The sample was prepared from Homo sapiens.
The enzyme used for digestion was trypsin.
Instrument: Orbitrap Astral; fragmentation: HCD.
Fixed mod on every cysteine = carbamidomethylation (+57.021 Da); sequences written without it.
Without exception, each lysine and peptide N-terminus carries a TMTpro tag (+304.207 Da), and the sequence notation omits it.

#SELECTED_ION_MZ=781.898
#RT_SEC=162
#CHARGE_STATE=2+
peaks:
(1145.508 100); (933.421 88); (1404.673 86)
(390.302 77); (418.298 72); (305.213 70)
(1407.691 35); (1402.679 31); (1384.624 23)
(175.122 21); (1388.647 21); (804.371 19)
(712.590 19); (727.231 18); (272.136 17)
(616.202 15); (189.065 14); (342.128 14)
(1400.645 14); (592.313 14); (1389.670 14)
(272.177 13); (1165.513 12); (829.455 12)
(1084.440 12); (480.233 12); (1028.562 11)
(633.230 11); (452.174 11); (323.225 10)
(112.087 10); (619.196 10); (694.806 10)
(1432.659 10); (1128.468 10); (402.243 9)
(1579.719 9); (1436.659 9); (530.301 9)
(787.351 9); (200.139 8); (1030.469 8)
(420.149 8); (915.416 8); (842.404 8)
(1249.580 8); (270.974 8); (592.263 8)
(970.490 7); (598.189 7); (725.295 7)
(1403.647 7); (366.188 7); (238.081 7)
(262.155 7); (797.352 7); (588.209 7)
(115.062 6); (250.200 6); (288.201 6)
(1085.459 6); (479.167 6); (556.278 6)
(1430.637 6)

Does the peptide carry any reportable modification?
Negative.

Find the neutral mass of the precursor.
1561.781 Da, which is the difference m/z − 1.00728 multiplied by 2.

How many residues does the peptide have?
Number of residues: 10.

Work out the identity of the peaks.
* 175.122 = y_1
* 402.243 = y_3
* 530.301 = y_4
* 804.371 = y_6
* 933.421 = y_7
* 1145.508 = y_9
* 418.298 = b_1
* 272.136 = y_2-NH3
* 787.351 = y_6-NH3
* 915.416 = y_7-H2O
* 1128.468 = y_9-NH3
* 390.302 = a_1
* 342.128 = internal PDE
* 616.202 = internal PDENC
* 112.087 = imm R-NH3
* 305.213 = intact tag

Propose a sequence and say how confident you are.
IPDENCQINR (prob. 0.99)

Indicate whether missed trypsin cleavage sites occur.
There are none.

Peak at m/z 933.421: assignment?
Peak m/z 933.421 -> y_7: the last 7 residues (ENCQINR), charge 1+.

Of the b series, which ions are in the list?
b1.